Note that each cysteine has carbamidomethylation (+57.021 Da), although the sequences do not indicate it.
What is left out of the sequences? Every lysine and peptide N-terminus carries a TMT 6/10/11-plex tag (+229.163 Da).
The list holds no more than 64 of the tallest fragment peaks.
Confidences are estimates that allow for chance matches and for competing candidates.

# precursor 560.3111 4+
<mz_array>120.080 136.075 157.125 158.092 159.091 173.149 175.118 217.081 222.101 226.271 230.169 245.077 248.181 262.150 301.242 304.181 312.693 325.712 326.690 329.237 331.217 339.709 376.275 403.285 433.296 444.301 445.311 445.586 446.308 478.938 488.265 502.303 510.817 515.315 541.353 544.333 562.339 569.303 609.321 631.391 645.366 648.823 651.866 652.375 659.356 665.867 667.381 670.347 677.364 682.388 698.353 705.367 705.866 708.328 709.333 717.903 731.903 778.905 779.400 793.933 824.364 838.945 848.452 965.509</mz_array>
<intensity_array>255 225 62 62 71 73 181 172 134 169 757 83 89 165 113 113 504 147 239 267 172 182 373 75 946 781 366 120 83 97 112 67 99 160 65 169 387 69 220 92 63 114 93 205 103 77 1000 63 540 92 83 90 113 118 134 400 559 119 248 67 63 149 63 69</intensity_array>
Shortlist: {"VWHLVRPTDEVDEGK": 0.99}
Calculated monoisotopic mass: 2237.2210 Da
Organism: Homo sapiens
Order taken from the database: L4-R6, P7-D9
Peak labels:
- b9++, 667.381
- y2, 433.296
- tag ion, 230.169
- b10++, 731.903
- y4, 677.364
- y3, 562.339
- y1, 376.275
- b1, 329.237
- b3++, 326.690
- b3, 652.375
- internal TD, 217.081
- y3-H2O, 544.333
- b2, 515.315
- b12++, 838.945
- a1, 301.242
- b10+++, 488.265
- y4-H2O, 659.356
- b6++, 510.817
- internal DE, 245.077
- immonium W, 159.091
- y12++, 793.933
- b6-NH3++, 502.303

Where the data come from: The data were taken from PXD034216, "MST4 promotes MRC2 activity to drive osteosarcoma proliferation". Sample source (organism): Homo sapiens. Sample details: strain: SaOS-2; material: osteosarcoma cells; tmt mix: MST4 overexpression and empty vector control, three replicates each. Protease for the digest: trypsin. MS2 spectra: HCD, acquired on Orbitrap Fusion.